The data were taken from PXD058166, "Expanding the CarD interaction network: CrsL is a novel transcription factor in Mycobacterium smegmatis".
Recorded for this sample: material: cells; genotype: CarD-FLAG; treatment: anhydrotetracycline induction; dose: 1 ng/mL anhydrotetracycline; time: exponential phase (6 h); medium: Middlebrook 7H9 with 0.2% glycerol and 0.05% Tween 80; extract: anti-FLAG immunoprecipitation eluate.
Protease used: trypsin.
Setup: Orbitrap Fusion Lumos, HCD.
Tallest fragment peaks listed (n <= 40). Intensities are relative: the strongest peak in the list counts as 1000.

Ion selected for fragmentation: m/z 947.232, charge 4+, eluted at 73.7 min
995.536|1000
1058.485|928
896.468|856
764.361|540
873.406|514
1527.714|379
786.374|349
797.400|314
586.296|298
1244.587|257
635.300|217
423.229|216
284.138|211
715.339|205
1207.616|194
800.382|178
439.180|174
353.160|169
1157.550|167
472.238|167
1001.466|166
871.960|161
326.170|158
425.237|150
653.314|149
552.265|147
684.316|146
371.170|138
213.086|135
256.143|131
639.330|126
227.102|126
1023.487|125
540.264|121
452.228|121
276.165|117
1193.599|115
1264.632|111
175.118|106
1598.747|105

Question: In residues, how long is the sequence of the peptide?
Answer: Its length is 35 residues.

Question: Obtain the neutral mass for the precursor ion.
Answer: 3784.899 Da, calculated as (m/z − 1.00728) × 4.

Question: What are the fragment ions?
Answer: 175.118 y1+, 276.165 y2+, 423.229 y3+, 586.296 y4+, 715.339 y5+, 786.374 y6+, 873.406 y7+, 1001.466 y8+, 1058.485 y9+, 1157.550 y10+, 1244.587 y11+, 1527.714 y13+, 764.361 y13++, 1598.747 y14+, 472.238 b4+, 684.316 b6+, 797.400 b7+, 896.468 b8+, 995.536 b9+, 1207.616 b11+, 552.265 b5-NH3+, 871.960 b16-H2O++, 213.086 int. DP, 227.102 int. PE, 256.143 int. PW-CO, 284.138 int. PW, 326.170 int. PDL, 353.160 int. PWS-H2O, 371.170 int. PWS, 425.237 int. PDLV, 439.180 int. PDPE, 653.314 int. PDPELT

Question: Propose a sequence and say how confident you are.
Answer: {"KEVDPDLVVPDPELTLAEGAVAPWSVGQSAEYFTR": "99%"}

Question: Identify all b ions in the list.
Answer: b4, b6, b7, b8, b9 and b11.

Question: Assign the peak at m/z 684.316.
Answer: At m/z 684.316: b6+, corresponding to the first 6 residues (KEVDPD), charge 1+.

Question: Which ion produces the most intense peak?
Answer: The annotation at m/z 995.536 is b9+, which stands for the first 9 residues (KEVDPDLVV), charge 1+.

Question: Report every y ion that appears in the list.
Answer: y1, y2, y3, y4, y5, y6, y7, y8, y9, y10, y11, y13 and y14.